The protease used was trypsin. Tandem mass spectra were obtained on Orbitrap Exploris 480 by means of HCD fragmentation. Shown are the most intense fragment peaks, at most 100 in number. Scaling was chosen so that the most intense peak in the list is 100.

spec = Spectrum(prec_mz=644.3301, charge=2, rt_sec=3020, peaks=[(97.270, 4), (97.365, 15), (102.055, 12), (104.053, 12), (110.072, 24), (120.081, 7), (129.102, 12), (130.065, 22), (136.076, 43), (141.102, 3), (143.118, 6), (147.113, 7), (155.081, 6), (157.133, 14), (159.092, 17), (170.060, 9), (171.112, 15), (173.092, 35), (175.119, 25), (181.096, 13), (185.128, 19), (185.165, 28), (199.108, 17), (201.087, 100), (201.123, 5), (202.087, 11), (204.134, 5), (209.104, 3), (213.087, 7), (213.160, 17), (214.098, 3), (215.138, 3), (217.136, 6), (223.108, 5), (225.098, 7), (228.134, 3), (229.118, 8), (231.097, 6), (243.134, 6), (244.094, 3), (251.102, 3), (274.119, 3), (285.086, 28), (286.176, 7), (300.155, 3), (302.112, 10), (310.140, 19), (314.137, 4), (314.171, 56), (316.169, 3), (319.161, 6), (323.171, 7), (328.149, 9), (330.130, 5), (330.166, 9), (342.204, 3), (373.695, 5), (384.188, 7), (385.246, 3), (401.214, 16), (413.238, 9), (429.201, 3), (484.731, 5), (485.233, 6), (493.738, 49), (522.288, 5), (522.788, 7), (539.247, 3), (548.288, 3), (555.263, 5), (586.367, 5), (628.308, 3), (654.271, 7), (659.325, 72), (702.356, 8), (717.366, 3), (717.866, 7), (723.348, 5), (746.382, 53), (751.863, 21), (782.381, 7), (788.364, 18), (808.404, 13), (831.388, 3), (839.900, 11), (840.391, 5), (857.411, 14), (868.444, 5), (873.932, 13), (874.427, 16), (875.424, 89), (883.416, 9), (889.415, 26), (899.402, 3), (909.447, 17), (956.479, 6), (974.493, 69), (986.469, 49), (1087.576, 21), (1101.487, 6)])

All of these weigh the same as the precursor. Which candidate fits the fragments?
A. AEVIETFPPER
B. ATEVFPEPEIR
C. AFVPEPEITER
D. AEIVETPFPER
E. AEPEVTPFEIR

Result: D, AEIVETPFPER.

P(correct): 99%
Fragment ions:
immonium E 102.055
immonium F 120.081
a2 173.092
y1 175.119
b2 201.087
a3 286.176
int(ETP-H2O) 310.140
b3 314.171
y5++ 323.171
int(ETP) 328.149
int(VET) 330.166
int(EIV) 342.204
y6++ 373.695
y3-NH3 384.188
a4 385.246
y3 401.214
b4 413.238
y4 548.288
y5-NH3 628.308
y6 746.382
y7-H2O 857.411
y7 875.424
y8-H2O 956.479
y8 974.493
y9 1087.576
Probably co-isolated: WDPTEPSNWR (2+), giving b2 302.112, y5 659.325, y6 788.364, y7 889.415, y8 986.469, y9 1101.487